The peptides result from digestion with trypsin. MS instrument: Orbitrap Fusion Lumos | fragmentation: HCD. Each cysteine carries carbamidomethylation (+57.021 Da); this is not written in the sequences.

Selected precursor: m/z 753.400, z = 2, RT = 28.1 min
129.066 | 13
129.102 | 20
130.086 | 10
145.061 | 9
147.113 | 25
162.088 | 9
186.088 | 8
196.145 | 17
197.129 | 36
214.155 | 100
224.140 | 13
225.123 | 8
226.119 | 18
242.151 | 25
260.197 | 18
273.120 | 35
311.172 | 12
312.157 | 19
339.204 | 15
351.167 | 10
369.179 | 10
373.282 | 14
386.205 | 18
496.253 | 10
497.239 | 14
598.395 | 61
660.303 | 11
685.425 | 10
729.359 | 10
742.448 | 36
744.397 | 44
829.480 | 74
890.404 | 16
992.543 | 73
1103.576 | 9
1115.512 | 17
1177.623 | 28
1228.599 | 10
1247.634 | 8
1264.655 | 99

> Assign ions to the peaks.
- y1, 147.113
- y2, 260.197
- y3, 373.282
- y5, 598.395
- y6, 685.425
- y7, 742.448
- y8, 829.480
- y9, 992.543
- y11, 1177.623
- y12, 1264.655
- b2, 242.151
- b4, 386.205
- y1-18, 129.102
- y1-17, 130.086
- y10-17, 1103.576
- y12-17, 1247.634
- b2-18, 224.140
- b2-17, 225.123
- b3-18, 311.172
- b3-17, 312.157
- b4-17, 369.179
- b5-18, 496.253
- b5-17, 497.239
- b6-17, 660.303
- b9-18, 890.404
- b11-18, 1115.512
- b12-18, 1228.599
- a2, 214.155
- p-18^2, 744.397
- internal-SG, 145.061
- internal-GQ, 186.088
- internal-PQ, 226.119
- internal-SGQ, 273.120
- internal-PQL, 339.204

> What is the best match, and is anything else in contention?
* QISGQYSGSPQLLK (prob. 99%)

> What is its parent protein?
Dedicator of cytokinesis protein 7 (DOCK7, Q96N67), residues 22 to 35.

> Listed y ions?
y1, y2, y3, y5, y6, y7, y8, y9, y11 and y12.

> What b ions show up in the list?
b2 and b4.